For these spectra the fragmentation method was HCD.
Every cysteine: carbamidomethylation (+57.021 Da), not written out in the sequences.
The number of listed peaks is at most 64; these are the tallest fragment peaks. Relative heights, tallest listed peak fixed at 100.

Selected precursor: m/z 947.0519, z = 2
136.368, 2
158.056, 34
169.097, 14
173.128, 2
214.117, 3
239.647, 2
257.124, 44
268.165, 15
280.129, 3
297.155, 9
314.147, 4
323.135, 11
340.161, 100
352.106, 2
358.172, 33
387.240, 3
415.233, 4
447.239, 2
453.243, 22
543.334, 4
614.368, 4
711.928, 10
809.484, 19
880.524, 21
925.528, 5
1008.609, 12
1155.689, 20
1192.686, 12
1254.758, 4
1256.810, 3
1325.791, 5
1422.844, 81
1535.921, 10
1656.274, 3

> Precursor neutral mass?
It comes to 1892.089 Da, via (m/z − 1.00728) × 2.

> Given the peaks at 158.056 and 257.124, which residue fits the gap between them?
The residue mass of valine (V) is 99.068, which matches the gap of 99.068.

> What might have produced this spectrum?
(carb)-NVTLPAVFKAPIRPDIV
Estimated probability: 99%

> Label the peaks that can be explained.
[(158.056, "b1"), (169.097, "internal PA"), (257.124, "b2"), (268.165, "internal PAV"), (340.161, "b3-18"), (358.172, "b3"), (415.233, "internal PAVF"), (453.243, "b4-18"), (614.368, "internal PAVFKA"), (711.928, "y13^2+"), (809.484, "y7"), (880.524, "y8"), (1008.609, "y9"), (1155.689, "y10"), (1254.758, "y11"), (1325.791, "y12"), (1422.844, "y13"), (1535.921, "y14")]